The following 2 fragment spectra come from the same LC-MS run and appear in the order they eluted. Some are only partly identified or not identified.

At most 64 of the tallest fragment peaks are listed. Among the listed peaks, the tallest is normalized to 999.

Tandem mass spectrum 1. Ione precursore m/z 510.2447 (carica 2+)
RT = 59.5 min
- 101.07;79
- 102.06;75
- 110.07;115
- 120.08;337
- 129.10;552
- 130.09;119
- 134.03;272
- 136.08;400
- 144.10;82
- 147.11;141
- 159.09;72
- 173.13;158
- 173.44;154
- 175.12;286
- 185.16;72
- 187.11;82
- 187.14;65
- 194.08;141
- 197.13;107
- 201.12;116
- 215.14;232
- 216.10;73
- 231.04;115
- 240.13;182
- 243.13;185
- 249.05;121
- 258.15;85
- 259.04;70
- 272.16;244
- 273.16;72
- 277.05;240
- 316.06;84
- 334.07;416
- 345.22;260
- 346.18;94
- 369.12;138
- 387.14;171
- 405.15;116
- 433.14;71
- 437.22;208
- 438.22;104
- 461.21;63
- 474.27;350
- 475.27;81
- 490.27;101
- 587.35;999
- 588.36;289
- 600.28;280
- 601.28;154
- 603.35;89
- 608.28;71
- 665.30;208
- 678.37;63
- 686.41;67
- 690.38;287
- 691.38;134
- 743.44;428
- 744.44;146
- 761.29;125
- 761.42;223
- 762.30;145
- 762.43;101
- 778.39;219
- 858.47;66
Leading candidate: LDTSLGC[+58.0055]PR (confidence 65%); or TLDGELDEK (confidence 5%)
Another sequence also explains some of the peaks.
Peak identities for the leading candidate: 175.12 [y(1)], 201.12 [a(2)], 272.16 [y(2)], 433.14 [y(3)], 490.27 [y(4)], 587.35 [b(6)], 588.36 [b(6) isotope], 603.35 [y(5)], 690.38 [y(6)], 691.38 [y(6) isotope]

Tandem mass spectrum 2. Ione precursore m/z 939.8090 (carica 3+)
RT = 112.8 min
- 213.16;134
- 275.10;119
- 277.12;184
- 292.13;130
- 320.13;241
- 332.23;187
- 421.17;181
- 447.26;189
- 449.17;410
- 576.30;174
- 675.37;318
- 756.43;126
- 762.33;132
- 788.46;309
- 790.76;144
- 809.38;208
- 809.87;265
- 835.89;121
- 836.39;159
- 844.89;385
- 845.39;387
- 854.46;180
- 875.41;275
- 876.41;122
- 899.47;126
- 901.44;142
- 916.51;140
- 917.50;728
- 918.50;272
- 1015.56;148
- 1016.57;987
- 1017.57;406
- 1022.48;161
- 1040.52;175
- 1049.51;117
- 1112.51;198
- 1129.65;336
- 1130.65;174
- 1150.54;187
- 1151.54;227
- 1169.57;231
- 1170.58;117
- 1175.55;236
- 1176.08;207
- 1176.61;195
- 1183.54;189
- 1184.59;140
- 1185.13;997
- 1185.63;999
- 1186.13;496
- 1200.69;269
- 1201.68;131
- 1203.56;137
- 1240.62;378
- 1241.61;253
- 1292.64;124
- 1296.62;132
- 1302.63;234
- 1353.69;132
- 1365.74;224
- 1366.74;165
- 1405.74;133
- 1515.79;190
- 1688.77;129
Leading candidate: SLEGLNQELEEVFVKEQGEEELLR (confidence 30%)
Peak identities: 788.46 [y(6)], 845.39 [y(7)], 854.46 [b(8)-NH3], 917.50 [y(15)++], 1015.56 [b(18)++], 1150.54 [y(19)-H2O++], 1365.74 [y(23)++]

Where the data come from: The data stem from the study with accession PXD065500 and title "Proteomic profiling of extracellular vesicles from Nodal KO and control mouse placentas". The sample analysed here came from Mus musculus. Experimental condition: material: placental extracellular vesicles; time: embryonic day 10.5; extract: size exclusion chromatography EVs, gel band. The sample was digested using trypsin. The spectra were recorded on Orbitrap Fusion. Low-resolution MS/MS; allow 0.5 m/z on fragment masses.